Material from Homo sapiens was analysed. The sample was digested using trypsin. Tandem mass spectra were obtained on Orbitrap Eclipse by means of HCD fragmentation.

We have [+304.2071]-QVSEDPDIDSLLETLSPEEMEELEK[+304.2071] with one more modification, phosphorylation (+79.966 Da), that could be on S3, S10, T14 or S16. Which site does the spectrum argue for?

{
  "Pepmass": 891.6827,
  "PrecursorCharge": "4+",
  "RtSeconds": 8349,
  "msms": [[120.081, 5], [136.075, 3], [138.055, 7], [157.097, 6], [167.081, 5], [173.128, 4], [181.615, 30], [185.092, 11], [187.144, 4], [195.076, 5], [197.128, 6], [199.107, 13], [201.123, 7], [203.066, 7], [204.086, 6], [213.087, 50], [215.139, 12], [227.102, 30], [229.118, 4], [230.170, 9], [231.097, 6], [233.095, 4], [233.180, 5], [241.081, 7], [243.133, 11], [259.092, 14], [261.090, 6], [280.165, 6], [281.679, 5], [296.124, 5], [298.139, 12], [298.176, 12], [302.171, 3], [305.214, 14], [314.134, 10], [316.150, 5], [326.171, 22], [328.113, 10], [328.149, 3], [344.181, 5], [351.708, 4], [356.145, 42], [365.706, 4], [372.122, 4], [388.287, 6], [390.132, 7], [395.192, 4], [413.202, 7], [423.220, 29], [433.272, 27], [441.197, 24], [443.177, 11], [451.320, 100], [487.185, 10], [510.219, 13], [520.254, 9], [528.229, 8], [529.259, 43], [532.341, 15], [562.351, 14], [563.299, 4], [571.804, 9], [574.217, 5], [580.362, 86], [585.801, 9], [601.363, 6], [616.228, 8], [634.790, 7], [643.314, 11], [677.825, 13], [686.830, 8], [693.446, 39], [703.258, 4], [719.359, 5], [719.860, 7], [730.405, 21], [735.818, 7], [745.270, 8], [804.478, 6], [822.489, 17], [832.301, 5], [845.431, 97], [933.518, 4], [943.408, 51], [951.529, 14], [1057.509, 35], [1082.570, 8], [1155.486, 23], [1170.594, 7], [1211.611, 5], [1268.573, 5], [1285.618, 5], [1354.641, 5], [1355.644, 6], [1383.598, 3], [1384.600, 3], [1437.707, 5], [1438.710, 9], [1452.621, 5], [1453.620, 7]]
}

Agreement with b(5) at 943.408, b(7) at 1155.486 and b(8) at 1268.573 is found for S3 but not for S10. Evidence: b(5) at 943.408, b(7) at 1155.486 and b(8) at 1268.573. Fits S3. Does not fit T14. The modification must be on S3, not on S16, to fit b(5) at 943.408, b(7) at 1155.486 and b(8) at 1268.573. The answer is S3, corresponding to [+304.2071]-QVS[+79.9663]EDPDIDSLLETLSPEEMEELEK[+304.2071].

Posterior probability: 0.99
Assigned peaks:
ion	m/z
y(1)	451.320
y(2)	580.362
y(3)	693.446
y(4)	822.489
y(5)	951.529
y(6)	1082.570
y(7)	1211.611
y(9)	1437.707
y(9)++	719.359
b(1)	433.272
b(2)	532.341
b(5)	943.408
b(7)	1155.486
b(8)	1268.573
b(9)	1383.598
y(2)-H2O	562.351
y(2)-H2O++	281.679
y(4)-H2O	804.478
y(5)-H2O	933.518
b(3)-H3PO4	601.363
b(4)-H3PO4	730.405
b(5)-H3PO4	845.431
b(7)-H3PO4	1057.509
b(8)-H3PO4	1170.594
b(9)-H3PO4	1285.618
b(10)-H2O	1452.621
SP-CO internal	157.097
SP-H2O internal	167.081
SL-CO internal	173.128
SP internal	185.092
TL-CO internal	187.144
TL-H2O internal	197.128
PE-CO internal	199.107
SL internal	201.123
DS internal	203.066
DP internal	213.087
TL internal	215.139
PE internal	227.102
DI internal	229.118
ET internal	231.097
EM-CO internal	233.095
EE-H2O internal	241.081
LE internal	243.133
EE internal	259.092
EM internal	261.090
LSP-H2O internal	280.165
SPE-H2O internal	296.124
IDS-H2O internal	298.139
LSP internal	298.176
TLS internal	302.171
SPE internal	314.134
IDS internal	316.150
PDI internal	326.171
DPD internal	328.113
LET internal	344.181
PEE internal	356.145
EEM-H2O internal	372.122
EEM internal	390.132
DPDI internal	441.197
SPEE internal	443.177
PEEM internal	487.185
PDIDS internal	528.229
PEEME internal	616.228
PEEMEE internal	745.270
cleaved tag	305.214
y(9)++ 13C	719.860
b(9) 13C	1384.600
b(10)-H2O 13C	1453.620